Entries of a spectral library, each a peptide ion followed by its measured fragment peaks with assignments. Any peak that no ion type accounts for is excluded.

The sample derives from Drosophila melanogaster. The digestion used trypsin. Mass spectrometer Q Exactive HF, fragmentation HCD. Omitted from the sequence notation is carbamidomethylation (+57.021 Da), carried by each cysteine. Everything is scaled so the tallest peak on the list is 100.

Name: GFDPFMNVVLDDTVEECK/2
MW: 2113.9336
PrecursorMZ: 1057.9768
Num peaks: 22
147.113 11 y(1)+
289.131 8 y(2)-H2O+
307.143 43 y(2)+
376.171 13 int PFM
418.175 12 y(3)-H2O+
436.186 10 y(3)+
445.193 15 int LDDT
490.211 14 int PFMN
547.219 14 y(4)-H2O+
565.230 36 y(4)+
589.281 32 int PFMNV
695.295 10 b(6)+
765.341 30 y(6)+
792.298 29 b(7)-NH3+
880.382 33 y(7)+
891.373 17 b(8)-NH3+
995.405 56 y(8)+
1108.477 49 y(9)+
1207.553 100 y(10)+
1306.624 25 y(11)+
1420.654 41 y(12)+
1551.703 13 y(13)+
Conf.: 0.99

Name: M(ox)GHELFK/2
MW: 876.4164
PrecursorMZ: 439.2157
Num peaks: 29
84.082 82 imm. K-NH3
86.097 8 imm. L/I
110.072 32 imm. H
120.081 59 imm. F
129.103 100 y(1)-H2O+
130.087 80 y(1)-NH3+
141.066 16 b(2)-CH4SO+
147.113 98 y(1)+
177.070 7 a(2)+
195.087 5 int GH
205.065 6 b(2)+
267.109 9 int HE
278.125 8 b(3)-CH4SO+
294.183 29 y(2)+
337.188 36 y(5)++
342.126 7 b(3)+
362.185 6 int HEL-H2O
365.697 16 y(6)++
380.191 8 int HEL
407.167 8 b(4)-CH4SO+
407.216 51 p-CH4SO++
407.269 10 y(3)+
443.175 5 a(4)+
471.167 21 b(4)+
518.297 5 y(4)-H2O+
520.252 23 b(5)-CH4SO+
536.310 13 y(4)+
584.251 17 b(5)+
673.365 8 y(5)+
Conf.: 0.99

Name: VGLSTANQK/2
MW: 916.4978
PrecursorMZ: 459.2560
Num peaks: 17
72.082 92 imm. V
74.061 3 imm. T
84.045 16 imm. Q-NH3
84.082 24 imm. K-NH3
86.097 100 imm. L/I
101.071 5 imm. Q
129.102 32 a(2)+
130.087 7 y(1)-NH3+
147.113 26 y(1)+
157.098 14 b(2)+
257.161 4 y(2)-H2O+
258.145 6 y(2)-NH3+
270.180 4 b(3)+
389.215 3 y(3)+
561.297 7 y(5)+
648.332 26 y(6)+
818.442 6 y(8)+
Conf.: 0.99

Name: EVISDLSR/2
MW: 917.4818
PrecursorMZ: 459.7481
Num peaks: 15
72.081 35 imm. V
84.045 3 imm. E-H2O
86.097 100 imm. L/I
102.056 4 a(1)+
175.119 16 y(1)+
201.124 49 a(2)+
211.108 4 b(2)-H2O+
229.118 12 b(2)+
245.128 9 y(2)-NH3+
262.151 3 y(2)+
316.151 2 int ISD
375.237 23 y(3)+
490.262 13 y(4)+
577.295 55 y(5)+
690.377 21 y(6)+
Conf.: 0.99

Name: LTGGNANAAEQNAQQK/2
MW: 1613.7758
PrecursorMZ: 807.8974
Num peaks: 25
129.102 7 y(1)-H2O+
147.112 12 y(1)+
186.087 16 int NA
187.144 13 a(2)+
215.140 8 b(2)+
229.091 8 int GGN
257.123 11 int QQ
258.146 14 y(2)-NH3+
275.171 9 y(2)+
300.130 11 int NAN
385.220 13 y(3)-H2O+
386.205 14 y(3)-NH3+
403.229 14 y(3)+
426.200 12 b(5)-NH3+
474.267 19 y(4)+
588.308 13 y(5)+
699.344 13 b(8)+
716.368 16 y(6)+
845.415 56 y(7)+
916.451 100 y(8)+
987.483 63 y(9)+
1084.503 9 y(10)-NH3+
1101.528 60 y(10)+
1172.557 15 y(11)+
1400.633 10 y(14)+
Conf.: 0.99

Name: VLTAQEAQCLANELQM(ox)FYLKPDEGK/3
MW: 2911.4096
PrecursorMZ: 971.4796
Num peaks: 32
200.103 14 int AQ
204.134 6 y(2)+
213.159 32 b(2)+
215.138 4 int LT
258.107 7 int QE
296.197 16 b(3)-H2O+
301.151 6 int TAQ
314.207 19 b(3)+
315.165 6 y(3)-H2O+
329.144 14 int AQE
333.176 18 y(3)+
367.233 6 b(4)-H2O+
496.273 4 b(5)-NH3+
527.243 11 y(5)-H2O+
545.256 100 y(5)+
673.354 32 y(6)+
786.434 13 y(7)+
899.941 4 y(15)++
949.502 18 y(8)+
1036.489 5 y(17)++
1036.997 11 y(17)++ isotope
1096.564 16 y(9)+
1136.044 11 y(19)++
1136.539 24 y(19)++ isotope
1179.604 4 y(10)-CH4SO+
1200.559 10 y(20)++
1243.589 12 y(10)+
1256.081 6 y(21)-NH3++
1371.665 5 y(11)+
1484.772 10 y(12)+
1727.806 6 y(14)+
1798.854 5 y(15)+
Conf.: 0.99